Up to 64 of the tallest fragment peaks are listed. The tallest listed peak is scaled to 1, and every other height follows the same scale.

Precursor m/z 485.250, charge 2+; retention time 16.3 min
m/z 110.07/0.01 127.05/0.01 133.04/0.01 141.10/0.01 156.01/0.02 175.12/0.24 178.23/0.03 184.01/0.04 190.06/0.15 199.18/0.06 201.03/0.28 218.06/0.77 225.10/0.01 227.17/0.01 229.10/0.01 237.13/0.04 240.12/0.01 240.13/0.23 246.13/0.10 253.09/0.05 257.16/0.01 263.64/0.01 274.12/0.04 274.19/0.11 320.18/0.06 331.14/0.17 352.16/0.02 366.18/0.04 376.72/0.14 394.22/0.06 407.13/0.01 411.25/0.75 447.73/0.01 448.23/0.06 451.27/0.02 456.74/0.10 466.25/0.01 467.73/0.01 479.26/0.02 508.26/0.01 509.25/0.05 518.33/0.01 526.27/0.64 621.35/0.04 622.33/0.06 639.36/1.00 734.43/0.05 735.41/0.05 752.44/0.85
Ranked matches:
1. GC[Carbamidomethyl]LLDHVR: secure, 99%
Modified residues: carbamidomethylation on C2
Elemental formula: C40H68N14O12S
Calculated mass: 968.4862 Da
Matched intensity: 89%
Cleavages seen: 7 of 7
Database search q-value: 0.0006
Measured neutral mass: 968.485 Da
Residues whose order the peaks leave open: none
Annotation: [(175.12, "y1"), (274.19, "y2"), (411.25, "y3"), (526.27, "y4"), (263.64, "y4 2+"), (639.36, "y5"), (320.18, "y5 2+"), (752.44, "y6"), (376.72, "y6 2+"), (456.74, "y7 2+"), (218.06, "b2"), (331.14, "b3"), (257.16, "y2-NH3"), (394.22, "y3-NH3"), (508.26, "y4-H2O"), (509.25, "y4-NH3"), (621.35, "y5-H2O"), (622.33, "y5-NH3"), (734.43, "y6-H2O"), (735.41, "y6-NH3"), (447.73, "y7-H2O 2+"), (448.23, "y7-NH3 2+"), (190.06, "a2"), (199.18, "internal LL-CO"), (225.10, "internal DH-CO"), (227.17, "internal LL"), (237.13, "internal HV"), (246.13, "internal C[Carbamidomethyl]L-CO"), (253.09, "internal DH"), (274.12, "internal C[Carbamidomethyl]L"), (352.16, "internal DHV"), (366.18, "internal LDH"), (479.26, "internal LLDH"), (110.07, "H immonium"), (133.04, "C(cam) immonium")]

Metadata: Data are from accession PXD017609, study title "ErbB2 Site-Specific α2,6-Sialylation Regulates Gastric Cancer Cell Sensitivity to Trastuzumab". The sample was prepared from Homo sapiens. Recorded for this sample: material: ErbB2 immunoprecipitate, gel band. The protease here was trypsin. Note that the data were acquired on Orbitrap Fusion with HCD fragmentation.